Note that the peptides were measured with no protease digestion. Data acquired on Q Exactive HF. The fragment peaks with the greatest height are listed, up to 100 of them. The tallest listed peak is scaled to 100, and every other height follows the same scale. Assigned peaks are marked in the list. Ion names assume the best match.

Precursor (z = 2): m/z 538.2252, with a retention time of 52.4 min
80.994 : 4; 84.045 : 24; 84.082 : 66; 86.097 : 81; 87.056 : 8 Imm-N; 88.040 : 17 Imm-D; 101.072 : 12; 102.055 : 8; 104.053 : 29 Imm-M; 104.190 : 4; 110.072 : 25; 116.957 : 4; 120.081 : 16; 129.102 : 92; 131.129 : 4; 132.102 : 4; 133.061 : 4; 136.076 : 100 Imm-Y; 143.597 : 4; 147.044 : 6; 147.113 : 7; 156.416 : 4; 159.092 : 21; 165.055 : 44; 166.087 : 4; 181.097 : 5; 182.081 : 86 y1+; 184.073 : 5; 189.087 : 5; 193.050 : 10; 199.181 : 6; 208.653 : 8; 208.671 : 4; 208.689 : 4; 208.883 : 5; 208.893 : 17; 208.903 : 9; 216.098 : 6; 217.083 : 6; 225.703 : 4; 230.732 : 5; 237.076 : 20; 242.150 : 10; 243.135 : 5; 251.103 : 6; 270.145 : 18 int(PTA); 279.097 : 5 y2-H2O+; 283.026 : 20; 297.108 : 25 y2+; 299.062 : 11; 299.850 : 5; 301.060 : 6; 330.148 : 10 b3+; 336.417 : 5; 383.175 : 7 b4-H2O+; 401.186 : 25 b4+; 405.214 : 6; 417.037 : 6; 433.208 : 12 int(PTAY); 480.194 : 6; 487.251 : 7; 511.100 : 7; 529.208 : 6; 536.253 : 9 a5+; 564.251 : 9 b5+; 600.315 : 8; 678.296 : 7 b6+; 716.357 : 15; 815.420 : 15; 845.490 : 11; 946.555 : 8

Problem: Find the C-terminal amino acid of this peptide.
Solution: Residue: tyrosine (Y).

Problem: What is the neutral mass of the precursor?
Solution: 1074.436 Da; that is (m/z − 1.00728) times 2.

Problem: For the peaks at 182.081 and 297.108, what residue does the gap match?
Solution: The residue matching the gap of 115.027 is aspartate (D), residue mass 115.027.

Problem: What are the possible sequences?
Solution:
1) MPTAYNTDY: confident, 99%

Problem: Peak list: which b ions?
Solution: b3, b4, b5 and b6.

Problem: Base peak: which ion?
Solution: m/z 136.076 corresponds to Imm-Y, i.e. the immonium ion of tyrosine.

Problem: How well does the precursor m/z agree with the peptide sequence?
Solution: Referenced to the computed m/z of 538.2237, the error is +2.8 ppm.

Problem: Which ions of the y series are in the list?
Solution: y1 and y2.